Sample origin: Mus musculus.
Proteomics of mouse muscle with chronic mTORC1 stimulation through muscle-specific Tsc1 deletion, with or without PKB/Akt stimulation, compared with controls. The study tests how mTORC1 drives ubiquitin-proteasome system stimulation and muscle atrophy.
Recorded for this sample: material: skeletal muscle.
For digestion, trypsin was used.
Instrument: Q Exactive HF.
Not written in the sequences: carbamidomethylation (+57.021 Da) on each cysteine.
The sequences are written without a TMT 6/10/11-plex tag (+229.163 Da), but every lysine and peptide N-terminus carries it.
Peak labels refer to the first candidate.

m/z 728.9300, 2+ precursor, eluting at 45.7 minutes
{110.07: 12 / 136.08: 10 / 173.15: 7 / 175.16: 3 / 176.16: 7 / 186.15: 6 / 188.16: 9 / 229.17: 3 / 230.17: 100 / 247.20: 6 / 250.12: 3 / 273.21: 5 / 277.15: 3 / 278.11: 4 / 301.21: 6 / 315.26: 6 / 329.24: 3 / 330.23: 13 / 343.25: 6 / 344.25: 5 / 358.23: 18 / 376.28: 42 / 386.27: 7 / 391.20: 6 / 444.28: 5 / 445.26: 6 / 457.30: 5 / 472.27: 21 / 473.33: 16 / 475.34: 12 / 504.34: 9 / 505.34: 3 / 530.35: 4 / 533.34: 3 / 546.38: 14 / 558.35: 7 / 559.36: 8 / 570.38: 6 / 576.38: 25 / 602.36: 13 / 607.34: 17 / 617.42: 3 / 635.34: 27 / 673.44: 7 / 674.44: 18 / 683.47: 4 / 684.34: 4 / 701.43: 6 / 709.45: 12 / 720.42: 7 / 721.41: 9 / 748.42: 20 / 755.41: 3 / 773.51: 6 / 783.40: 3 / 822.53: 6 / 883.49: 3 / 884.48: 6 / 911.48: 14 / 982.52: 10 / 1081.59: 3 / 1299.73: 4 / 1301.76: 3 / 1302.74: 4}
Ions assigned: 136.08 is immonium Y | 230.17 is whole tag | 330.23 is a1+ | 358.23 is b1+ | 376.28 is y1+ | 391.20 is int(NYL) | 444.28 is a2+ | 472.27 is b2+ | 475.34 is y2+ | 546.38 is y3+ | 607.34 is a3+ | 635.34 is b3+ | 709.45 is y4+ | 720.42 is p-NH3++ | 748.42 is b4+ | 822.53 is y5+ | 883.49 is a5+ | 911.48 is b5+ | 982.52 is b6+ | 1081.59 is b7+
Potential peptides:
1. QNYLYAVK, 90%
Mods: only the fixed ones; Elemental formula: C63[13C]8H111N13[15N]2O17; Calculated monoisotopic mass: 1455.8491 Da; Precursor error: -2.5 ppm; Matched intensity: 56%; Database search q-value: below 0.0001; From protein: NADH dehydrogenase [ubiquinone] 1 subunit C2 (Ndufc2, Q9CQ54)